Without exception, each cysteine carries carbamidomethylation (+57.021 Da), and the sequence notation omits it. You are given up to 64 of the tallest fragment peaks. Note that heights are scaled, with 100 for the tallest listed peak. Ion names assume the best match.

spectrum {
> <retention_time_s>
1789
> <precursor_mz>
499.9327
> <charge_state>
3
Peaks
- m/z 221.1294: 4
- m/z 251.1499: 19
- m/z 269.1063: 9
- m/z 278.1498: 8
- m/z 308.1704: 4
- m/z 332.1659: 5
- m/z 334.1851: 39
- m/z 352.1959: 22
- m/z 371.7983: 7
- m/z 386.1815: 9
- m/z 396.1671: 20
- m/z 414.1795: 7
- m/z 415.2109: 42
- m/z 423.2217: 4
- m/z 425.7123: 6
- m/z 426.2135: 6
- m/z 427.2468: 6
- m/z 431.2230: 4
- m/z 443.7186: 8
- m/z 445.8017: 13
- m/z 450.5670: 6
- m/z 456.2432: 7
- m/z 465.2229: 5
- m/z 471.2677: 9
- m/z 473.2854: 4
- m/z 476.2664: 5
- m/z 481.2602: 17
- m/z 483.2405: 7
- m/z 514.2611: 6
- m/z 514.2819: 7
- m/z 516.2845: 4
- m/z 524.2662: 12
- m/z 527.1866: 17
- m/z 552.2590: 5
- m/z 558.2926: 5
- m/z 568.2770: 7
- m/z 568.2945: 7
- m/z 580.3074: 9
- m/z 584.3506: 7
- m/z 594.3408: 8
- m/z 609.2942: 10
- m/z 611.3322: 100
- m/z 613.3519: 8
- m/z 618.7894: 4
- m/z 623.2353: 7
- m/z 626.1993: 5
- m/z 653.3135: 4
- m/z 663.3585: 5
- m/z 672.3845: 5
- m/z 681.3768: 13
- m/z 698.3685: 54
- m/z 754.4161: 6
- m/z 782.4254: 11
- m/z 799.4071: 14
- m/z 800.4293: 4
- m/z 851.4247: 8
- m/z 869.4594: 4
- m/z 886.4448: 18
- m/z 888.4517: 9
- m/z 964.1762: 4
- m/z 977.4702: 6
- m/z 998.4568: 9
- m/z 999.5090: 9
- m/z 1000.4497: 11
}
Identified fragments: b2 (251.1499), int HM (269.1063), y2 (278.1498), b3-H2O (334.1851), b3 (352.1959), int HTF (386.1815), y3 (415.2109), y8++ (443.7186), b4-H2O (481.2602), y4 (514.2819), b5-H2O (594.3408), y5 (611.3322), b6-H2O (681.3768), y6 (698.3685), b7-H2O (782.4254), y7 (799.4071), b7 (800.4293), b8-H2O (869.4594), y8 (886.4448)
First choice: IHTFISTSPVHMK - 99%
Formula: C68H108N18O18S; Mass error: -3.1 ppm; Intensity explained: 56%; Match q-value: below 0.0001; Source protein: 2-isopropylmalate synthase (leuA, B8H607); Location: 106-118; Protein's organism: Caulobacter vibrioides; Stretches of unproven order: I1-H2, F4-I5, M12-K13

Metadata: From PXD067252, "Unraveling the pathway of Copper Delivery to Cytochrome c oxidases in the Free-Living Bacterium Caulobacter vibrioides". The sample was sourced from Caulobacter vibrioides NA1000. Sample conditions: strain: NA1000; material: whole cells. Proteolytic enzyme: trypsin. MS used: timsTOF Pro.